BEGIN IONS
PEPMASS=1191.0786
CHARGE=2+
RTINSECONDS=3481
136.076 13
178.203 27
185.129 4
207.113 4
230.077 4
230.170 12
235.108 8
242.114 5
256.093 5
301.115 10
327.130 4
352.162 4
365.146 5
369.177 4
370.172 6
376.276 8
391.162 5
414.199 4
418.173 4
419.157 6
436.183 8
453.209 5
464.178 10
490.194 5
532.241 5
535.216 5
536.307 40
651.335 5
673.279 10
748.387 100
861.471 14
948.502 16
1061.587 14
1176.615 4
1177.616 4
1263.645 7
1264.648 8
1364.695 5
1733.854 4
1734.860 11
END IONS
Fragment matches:
136.076  immonium Y
185.129  internal AL
207.113  internal YA-CO
230.077  b3
230.170  intact tag
235.108  internal YA
242.114  internal PGS
370.172  internal PGSQ
376.276  y1
436.183  a5
464.178  b5
536.307  y2
651.335  y3
748.387  y4
861.471  y5
948.502  y6
1061.587  y7
1176.615  y8
1177.616  y8 isotope
1263.645  y9
1264.648  y9 isotope
1364.695  y10
1733.854  y14
Match: GGDYALAPGSQTSDLSLPDC(cam)K(tmt)
Confidence: 98%
Precursor error: +0.3 ppm; Explained intensity: 72%; Backbone bonds with an ion: 13 of 20; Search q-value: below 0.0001; Order not shown by the fragments: G1-D3, Y4-A5, L6-A7, P8-Q11

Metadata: The sample material stems from Mus musculus. Sample details: run type: fraction series; material: liver; genotype: Hlcs floxed; time: 24 h fasted; tmt mix: eGFP-injected control and iCre-injected Hlcs liver knockout; fraction: 23. Cleaved with trypsin. Setup: Orbitrap Fusion Lumos, HCD.